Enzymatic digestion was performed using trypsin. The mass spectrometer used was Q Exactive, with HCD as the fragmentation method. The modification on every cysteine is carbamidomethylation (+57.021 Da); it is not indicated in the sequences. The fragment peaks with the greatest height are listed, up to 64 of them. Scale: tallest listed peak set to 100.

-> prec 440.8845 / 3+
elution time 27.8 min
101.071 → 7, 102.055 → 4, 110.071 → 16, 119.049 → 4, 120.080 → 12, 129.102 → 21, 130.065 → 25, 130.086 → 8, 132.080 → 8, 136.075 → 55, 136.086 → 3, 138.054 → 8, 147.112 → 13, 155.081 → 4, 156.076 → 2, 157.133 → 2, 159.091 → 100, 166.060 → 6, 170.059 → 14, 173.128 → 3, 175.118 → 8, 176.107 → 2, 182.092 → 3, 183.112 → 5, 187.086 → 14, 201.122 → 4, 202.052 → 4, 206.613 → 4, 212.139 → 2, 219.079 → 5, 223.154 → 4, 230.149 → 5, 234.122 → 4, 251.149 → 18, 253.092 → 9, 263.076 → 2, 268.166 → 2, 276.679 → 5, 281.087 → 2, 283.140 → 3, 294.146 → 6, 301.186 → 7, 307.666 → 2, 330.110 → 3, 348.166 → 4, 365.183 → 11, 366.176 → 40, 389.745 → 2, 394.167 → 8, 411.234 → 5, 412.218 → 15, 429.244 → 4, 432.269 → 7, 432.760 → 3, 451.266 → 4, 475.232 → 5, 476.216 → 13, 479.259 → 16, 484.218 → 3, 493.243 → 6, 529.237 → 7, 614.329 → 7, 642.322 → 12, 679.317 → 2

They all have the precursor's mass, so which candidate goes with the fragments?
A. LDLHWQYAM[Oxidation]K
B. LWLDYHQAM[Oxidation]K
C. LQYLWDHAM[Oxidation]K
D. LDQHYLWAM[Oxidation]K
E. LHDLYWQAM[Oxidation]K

E: LHDLYWQAM[Oxidation]K.

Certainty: 99%
Assignments: 101.071 immonium Q, 110.071 immonium H, 129.102 y1-H2O, 130.086 y1-NH3, 136.075 immonium Y, 147.112 y1, 159.091 immonium W, 219.079 internal AM[Oxidation], 223.154 a2, 230.149 y2-CH4SO, 251.149 b2, 253.092 internal HD, 294.146 y2, 301.186 y3-CH4SO, 348.166 b3-H2O, 365.183 y3, 366.176 b3, 429.244 y4-CH4SO, 451.266 a4, 475.232 y4-H2O, 476.216 y4-NH3, 479.259 b4, 493.243 y4, 529.237 internal HDLY, 614.329 a5, 642.322 b5, 679.317 y5